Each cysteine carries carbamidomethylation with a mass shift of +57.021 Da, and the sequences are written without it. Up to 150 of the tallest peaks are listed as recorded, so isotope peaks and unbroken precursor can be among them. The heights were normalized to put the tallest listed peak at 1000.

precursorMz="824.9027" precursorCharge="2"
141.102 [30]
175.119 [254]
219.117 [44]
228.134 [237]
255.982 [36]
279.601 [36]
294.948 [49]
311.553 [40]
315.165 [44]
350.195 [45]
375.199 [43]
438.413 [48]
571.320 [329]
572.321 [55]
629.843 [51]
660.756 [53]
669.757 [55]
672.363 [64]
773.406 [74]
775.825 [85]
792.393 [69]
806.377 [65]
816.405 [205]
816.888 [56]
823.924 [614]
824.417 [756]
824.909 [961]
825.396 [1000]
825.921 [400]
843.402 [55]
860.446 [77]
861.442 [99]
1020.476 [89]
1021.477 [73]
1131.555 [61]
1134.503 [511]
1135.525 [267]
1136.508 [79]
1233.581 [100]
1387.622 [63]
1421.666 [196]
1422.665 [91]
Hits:
1) (+42.01)-GKSTVNCSTTPVAER (confident, 99%)
Elemental formula: C66H113N21O26S
Explained intensity: 23%
Protein match: Nuclear pore complex protein Nup88 (NUP88, Q99567)
Position in protein: 149-163
Stretches of unproven order: G1-K2, V5-N6, P11-V12, A13-E14
Peak labels:
175.119: y(1)
228.134: b(2)
315.165: b(3)
375.199: y(3)
571.320: y(5)
572.321: y(5) 13C
672.363: y(6)
773.406: y(7)
860.446: y(8)
1020.476: y(9)
1021.477: y(9) 13C
1233.581: y(11)
1421.666: y(13)
1422.665: y(13) 13C

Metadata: The material is from Homo sapiens. Experimental condition: run type: fraction series; strain: Jurkat; material: cell lysate; extract: ubiquitinated peptides (COFRADIC enrichment); method: Q Exactive. The experiment used HCD for fragmentation.